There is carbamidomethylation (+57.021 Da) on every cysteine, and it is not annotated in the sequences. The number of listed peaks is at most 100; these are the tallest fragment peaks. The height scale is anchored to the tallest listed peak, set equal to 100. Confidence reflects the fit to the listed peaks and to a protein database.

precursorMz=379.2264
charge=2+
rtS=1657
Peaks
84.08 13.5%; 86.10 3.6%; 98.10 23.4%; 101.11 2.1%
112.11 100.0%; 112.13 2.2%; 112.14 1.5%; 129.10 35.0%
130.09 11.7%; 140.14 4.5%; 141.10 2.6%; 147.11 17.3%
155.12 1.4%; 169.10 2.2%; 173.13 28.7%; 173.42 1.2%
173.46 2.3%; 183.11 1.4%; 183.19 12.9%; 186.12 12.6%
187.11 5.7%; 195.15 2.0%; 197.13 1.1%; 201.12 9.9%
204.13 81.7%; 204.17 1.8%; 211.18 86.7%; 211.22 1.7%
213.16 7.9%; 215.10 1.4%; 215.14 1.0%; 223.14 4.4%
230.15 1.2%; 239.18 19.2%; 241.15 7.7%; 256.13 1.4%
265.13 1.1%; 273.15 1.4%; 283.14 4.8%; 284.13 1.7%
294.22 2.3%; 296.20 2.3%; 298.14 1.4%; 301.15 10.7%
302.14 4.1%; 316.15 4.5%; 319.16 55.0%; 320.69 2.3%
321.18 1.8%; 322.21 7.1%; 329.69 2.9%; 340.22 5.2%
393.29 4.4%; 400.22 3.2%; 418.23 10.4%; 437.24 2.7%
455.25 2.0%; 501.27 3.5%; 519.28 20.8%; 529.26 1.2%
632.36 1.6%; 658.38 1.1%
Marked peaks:
  211.18 a2
  204.13 y2
  319.16 y3
  129.10 y1-H2O
  173.13 int(TV-CO)
  98.10 a1
  519.28 y5
  239.18 b2
  147.11 y1
  84.08 Imm-K-NH3
  186.12 y2-H2O
  130.09 y1-NH3
  301.15 y3-H2O
  418.23 y4
  201.12 int(TV)
  322.21 b3-H2O
  187.11 y2-NH3
  340.22 b3
  316.15 int(TVD)
  86.10 Imm-L/I
  501.27 y5-H2O
  400.22 y4-H2O
  101.11 Imm-K
  632.36 y6
  183.11 int(TV-H2O)
  298.14 int(TVD-H2O)
  215.10 int(VD)
  197.13 int(LT-H2O)
  215.14 int(LT)
Match: (+26)-VLTVDGK [90%]
Modifications: an acetaldehyde adduct on the N-terminus | Theoretical neutral mass: 756.4382 Da | Mass error: +0.1 ppm | Intensity explained: 71% | Backbone bonds with an ion: 6 of 6 | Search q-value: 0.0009 | From protein: Glyceraldehyde-3-phosphate dehydrogenase (gap, D5RAR0) | Species: Fusobacterium nucleatum | Residues whose order the peaks leave open: none

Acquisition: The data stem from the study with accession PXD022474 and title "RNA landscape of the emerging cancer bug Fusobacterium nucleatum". Species: Fusobacterium nucleatum subsp. nucleatum ATCC 23726. Sample conditions: strain: ATCC 23726. Enzyme: trypsin. Instrument: Orbitrap Fusion; fragmentation: HCD.